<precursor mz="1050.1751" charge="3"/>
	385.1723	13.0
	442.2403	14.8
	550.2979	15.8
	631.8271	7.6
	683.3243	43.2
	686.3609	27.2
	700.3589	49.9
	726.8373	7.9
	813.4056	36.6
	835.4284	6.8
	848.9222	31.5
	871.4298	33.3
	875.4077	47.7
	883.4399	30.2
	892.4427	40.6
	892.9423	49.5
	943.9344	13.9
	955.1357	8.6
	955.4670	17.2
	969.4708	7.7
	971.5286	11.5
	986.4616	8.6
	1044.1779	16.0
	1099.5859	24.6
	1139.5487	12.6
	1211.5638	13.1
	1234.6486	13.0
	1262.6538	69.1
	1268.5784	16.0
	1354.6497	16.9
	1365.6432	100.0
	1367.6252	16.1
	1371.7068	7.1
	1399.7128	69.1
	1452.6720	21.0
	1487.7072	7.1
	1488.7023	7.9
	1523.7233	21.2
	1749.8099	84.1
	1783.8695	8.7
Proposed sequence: VADRPVFSVQYHPEASPGPQDSAYLFDR (very strong)
Mods: none | Molecular formula: C142H206N38O44 | Cleavages seen: 15 of 27 | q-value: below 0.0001 | Taxon: Paracoccus denitrificans | Observed mass: 3147.503 Da | Order not fixed by the main ion series: V1-D3, P5-V9, P13-E14, P19-Q20, S22-Y24, L25-D27
Ions assigned:
mz,ion
550.2979,y4
871.4298,y7
986.4616,y8
1211.5638,y10
1268.5784,y11
1365.6432,y12
683.3243,y12²⁺
1452.6720,y13
726.8373,y13²⁺
1523.7233,y14
1749.8099,y16
875.4077,y16²⁺
943.9344,y17²⁺
955.1357,y25³⁺
442.2403,b4
971.5286,b9
1099.5859,b10
1262.6538,b11
631.8271,b11²⁺
1399.7128,b12
700.3589,b12²⁺
813.4056,b14²⁺
848.9222,b15²⁺
1783.8695,b16
892.4427,b16²⁺
969.4708,b18²⁺
1139.5487,b21²⁺
1487.7072,b27²⁺
883.4399,b16-H2O²⁺
1234.6486,a11
1371.7068,a12
1044.1779,precursor-H2O³⁺
385.1723,internal PEAS
892.9423,b16²⁺ isotope
955.4670,y25³⁺ isotope

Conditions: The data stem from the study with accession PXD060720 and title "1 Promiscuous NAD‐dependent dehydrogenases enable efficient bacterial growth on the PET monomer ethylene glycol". Sampled organism(s): Paracoccus denitrificans SD1. Sample conditions: material: cells. Peptides were produced with trypsin as the protease. Recorded with HCD fragmentation (instrument: Orbitrap Exploris 480).